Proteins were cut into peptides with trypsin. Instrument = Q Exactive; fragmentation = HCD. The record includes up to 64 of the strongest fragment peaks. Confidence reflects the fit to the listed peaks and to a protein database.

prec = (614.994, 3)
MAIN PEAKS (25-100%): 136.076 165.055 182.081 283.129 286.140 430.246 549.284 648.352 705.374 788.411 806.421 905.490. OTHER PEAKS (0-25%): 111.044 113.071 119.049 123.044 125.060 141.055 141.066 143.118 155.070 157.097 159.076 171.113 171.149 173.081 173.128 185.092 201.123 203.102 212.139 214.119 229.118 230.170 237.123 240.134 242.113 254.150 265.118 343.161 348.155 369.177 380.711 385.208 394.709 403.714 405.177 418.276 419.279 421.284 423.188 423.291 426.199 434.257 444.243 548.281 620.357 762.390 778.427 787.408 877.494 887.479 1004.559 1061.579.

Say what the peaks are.
immonium Y 136.076, int GT-18 141.066, int GI-28 143.118, int VG 157.097, int GT 159.076, int GI 171.113, int TV-28 173.128, y1 182.081, int TT-18 185.092, int TV 201.123, int TT 203.102, int ID 229.118, y2-18 265.118, y2 283.129, int GID 286.140, int VGID 385.208, y4-18 423.188, b1 434.257, b2 549.284, a3 620.357, b3 648.352, b4 705.374, a5 778.427, b5-18 788.411, b5 806.421, a6 877.494, b6-18 887.479, b6 905.490, b7 1004.559, b8 1061.579

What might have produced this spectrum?
(+304.21)-EDVGTVVGIDLGTTY, probability 0.99